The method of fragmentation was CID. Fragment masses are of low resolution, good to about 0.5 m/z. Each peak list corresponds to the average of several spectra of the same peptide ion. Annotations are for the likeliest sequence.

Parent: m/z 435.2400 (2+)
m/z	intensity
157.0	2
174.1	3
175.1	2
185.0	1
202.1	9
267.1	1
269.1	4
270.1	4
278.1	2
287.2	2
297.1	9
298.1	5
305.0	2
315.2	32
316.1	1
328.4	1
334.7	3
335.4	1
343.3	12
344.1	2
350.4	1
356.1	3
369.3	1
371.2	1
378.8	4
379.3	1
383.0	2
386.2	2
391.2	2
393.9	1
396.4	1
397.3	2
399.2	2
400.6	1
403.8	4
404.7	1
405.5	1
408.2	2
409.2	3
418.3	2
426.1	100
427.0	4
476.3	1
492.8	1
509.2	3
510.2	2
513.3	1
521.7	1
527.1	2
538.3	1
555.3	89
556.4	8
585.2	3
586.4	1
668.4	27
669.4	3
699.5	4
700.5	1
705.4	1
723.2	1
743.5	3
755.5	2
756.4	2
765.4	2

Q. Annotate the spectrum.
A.
343.3  y3
555.3  y5
278.1  y5++
668.4  y6
334.7  y6++
202.1  b2
315.2  b3
297.1  b3-H2O
509.2  b5-H2O
174.1  a2
426.1  parent-H2O++
556.4  y5 isotope
669.4  y6 isotope

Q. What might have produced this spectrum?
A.
  NSLPDPVK, confident

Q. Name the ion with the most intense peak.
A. The peak at m/z 426.1 is parent-H2O++: the whole peptide after loss of water.

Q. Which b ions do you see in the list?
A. b2 and b3.

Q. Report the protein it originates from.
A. Eukaryotic translation initiation factor 6 (tif6, O94476), residues 86 to 93.

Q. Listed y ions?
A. y3, y5 and y6.